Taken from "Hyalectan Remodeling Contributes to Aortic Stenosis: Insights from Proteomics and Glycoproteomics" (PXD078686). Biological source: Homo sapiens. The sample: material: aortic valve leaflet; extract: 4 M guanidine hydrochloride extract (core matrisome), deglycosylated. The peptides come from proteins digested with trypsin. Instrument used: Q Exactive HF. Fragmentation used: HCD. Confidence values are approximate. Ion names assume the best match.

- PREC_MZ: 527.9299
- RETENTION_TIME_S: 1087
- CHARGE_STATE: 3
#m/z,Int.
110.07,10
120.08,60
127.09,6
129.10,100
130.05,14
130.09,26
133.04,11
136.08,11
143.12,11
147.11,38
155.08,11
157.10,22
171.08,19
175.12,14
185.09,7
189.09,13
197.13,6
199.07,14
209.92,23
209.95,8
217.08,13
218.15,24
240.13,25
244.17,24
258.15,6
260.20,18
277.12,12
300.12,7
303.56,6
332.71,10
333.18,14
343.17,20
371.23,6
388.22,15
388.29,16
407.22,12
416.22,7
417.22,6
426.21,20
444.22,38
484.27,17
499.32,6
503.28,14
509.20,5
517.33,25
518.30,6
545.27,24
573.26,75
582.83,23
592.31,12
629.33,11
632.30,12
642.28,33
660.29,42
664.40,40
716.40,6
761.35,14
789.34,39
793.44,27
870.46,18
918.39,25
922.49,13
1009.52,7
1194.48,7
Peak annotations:
- 120.08: Imm-F
- 129.10: y1-H2O
- 130.09: y1-NH3
- 147.11: y1
- 189.09: ES-CO internal
- 199.07: ES-H2O internal
- 217.08: ES internal
- 240.13: EK-H2O internal
- 258.15: EK internal
- 260.20: y2
- 277.12: EF internal
- 332.71: y5^2
- 343.17: b3
- 371.23: EKL internal
- 388.22: y6-H2O^2
- 388.29: y3
- 416.22: a4
- 426.21: b4-H2O
- 444.22: b4
- 499.32: y4-H2O
- 517.33: y4
- 518.30: FEKL internal
- 545.27: a5
- 573.26: b5
- 632.30: a6
- 642.28: b6-H2O
- 660.29: b6
- 664.40: y5
- 761.35: a7
- 789.34: b7
- 793.44: y6
- 918.39: b8
- 922.49: y7
- 1009.52: y8
- 1194.48: b10
Top candidate: RGETESEEFEKLK
Confidence in the match: confident
Also possible: nothing close
Cleavages seen: 10 of 12 | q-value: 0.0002 | Protein match: Caldesmon (CALD1, Q05682) | Position in protein: 543-555 | Species: Homo sapiens | Observed mass: 1580.768 Da | Stretches of unproven order: R1-E3